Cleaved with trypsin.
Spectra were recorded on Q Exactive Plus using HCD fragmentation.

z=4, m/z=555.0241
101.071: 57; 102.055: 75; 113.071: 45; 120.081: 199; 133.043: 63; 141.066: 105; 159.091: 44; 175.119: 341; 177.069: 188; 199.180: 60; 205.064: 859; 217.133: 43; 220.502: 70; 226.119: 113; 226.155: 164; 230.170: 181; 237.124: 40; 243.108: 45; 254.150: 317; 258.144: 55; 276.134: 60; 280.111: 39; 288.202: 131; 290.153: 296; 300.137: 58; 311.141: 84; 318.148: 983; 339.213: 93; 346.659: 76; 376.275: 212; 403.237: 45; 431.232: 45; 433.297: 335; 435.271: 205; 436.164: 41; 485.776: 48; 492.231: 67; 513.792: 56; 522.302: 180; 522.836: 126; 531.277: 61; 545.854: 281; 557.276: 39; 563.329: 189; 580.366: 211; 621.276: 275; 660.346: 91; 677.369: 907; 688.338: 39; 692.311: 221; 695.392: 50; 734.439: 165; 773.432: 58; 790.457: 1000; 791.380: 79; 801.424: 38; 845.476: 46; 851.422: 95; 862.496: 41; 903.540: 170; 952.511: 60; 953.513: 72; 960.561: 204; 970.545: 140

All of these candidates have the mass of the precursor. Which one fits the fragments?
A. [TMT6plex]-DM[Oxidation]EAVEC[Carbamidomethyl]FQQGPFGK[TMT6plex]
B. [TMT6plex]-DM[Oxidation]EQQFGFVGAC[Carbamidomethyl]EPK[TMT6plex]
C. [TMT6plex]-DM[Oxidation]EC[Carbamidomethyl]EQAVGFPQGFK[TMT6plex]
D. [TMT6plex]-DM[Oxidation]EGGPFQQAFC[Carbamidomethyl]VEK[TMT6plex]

A fits best. b and y ions matched in the spectrum: 10 for A, 3 for B, 5 for C and 3 for D.

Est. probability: 99%
Peak assignments:
m/z 101.07: immonium Q
m/z 102.06: immonium E
m/z 120.08: immonium F
m/z 133.04: immonium C(cam)
m/z 230.17: cleaved tag
m/z 339.21: y4++
m/z 376.28: y1
m/z 433.30: y2
m/z 492.23: b2
m/z 557.28: b3-CH4SO
m/z 580.37: y3
m/z 621.28: b3
m/z 692.31: b4
m/z 734.44: y5
m/z 791.38: b5
m/z 845.48: y6-NH3
m/z 862.50: y6